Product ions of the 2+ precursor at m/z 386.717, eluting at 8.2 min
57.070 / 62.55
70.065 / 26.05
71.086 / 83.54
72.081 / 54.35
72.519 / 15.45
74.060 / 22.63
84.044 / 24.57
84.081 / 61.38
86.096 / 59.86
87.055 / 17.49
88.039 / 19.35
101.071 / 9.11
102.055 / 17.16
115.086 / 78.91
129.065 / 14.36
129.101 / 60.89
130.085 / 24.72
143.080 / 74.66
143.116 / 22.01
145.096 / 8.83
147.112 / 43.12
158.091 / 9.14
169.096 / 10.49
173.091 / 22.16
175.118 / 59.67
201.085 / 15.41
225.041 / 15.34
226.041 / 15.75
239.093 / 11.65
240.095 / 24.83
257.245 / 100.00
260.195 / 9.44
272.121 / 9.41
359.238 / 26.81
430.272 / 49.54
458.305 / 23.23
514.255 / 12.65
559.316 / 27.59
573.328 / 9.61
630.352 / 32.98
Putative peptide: AAAEAAIR (0.99)
Mods: none | Molecular formula: C32H57N11O11 | Monoisotopic mass: 771.4239 Da | Backbone bonds with an ion: 5 of 7 | Species: Nitrospira moscoviensis
Fragment annotation: E-H2O immonium (84.04), L/I immonium (86.10), E immonium (102.06), a2 (115.09), b2 (143.08), y1-NH3 (158.09), y1 (175.12), internal AAE (272.12), y3 (359.24), y4 (430.27), y5 (559.32), y6 (630.35)

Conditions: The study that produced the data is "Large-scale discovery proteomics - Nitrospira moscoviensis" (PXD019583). The sample comes from Nitrospira moscoviensis. Recorded for this sample: run type: fraction series; strain: M-1; genome: NZ_CP011801.1; material: cells; medium: NOB mineral salts medium with nitrite; setting: membrane bioreactor, steady state; extract: soluble protein fraction, high pH reversed-phase fractionated; fraction: high pH fraction 1. Enzyme used for proteolysis: trypsin. MS/MS acquired on Q Exactive.